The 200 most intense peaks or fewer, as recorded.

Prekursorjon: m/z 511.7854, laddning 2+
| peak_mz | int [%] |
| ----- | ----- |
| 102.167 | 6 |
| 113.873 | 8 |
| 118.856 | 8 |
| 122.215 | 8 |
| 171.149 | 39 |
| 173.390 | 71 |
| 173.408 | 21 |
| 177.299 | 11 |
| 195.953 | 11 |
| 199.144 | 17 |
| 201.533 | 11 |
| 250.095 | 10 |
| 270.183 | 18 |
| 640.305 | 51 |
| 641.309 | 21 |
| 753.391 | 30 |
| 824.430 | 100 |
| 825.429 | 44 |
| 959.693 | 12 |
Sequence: VVALSGGYTR
Confidence in the match: strong, 90%
Modified residues: none; Precursor error: +0.6 ppm; Share of listed intensity explained: 65%; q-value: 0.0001; Protein: fructose-bisphosphate aldolase (fda1, A0A0D8FXD3); Protein's organism: Ferrimicrobium acidiphilum; Order taken from the database: S5-R10
Ion assignments: 640.305 = y6 | 753.391 = y7 | 824.430 = y8 | 199.144 = b2 | 270.183 = b3 | 171.149 = a2 | 641.309 = y6 M+1 | 825.429 = y8 M+1

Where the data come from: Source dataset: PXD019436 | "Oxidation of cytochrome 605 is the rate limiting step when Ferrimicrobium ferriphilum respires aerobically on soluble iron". The sample material stems from Ferrimicrobium acidiphilum DSM 19497. Experimental condition: run type: fraction series; strain: DSM 19497; material: cells; fraction: basic reverse phase fraction 12. The proteins were cleaved with trypsin. Fragment spectra were generated by HCD and measured on Orbitrap Fusion.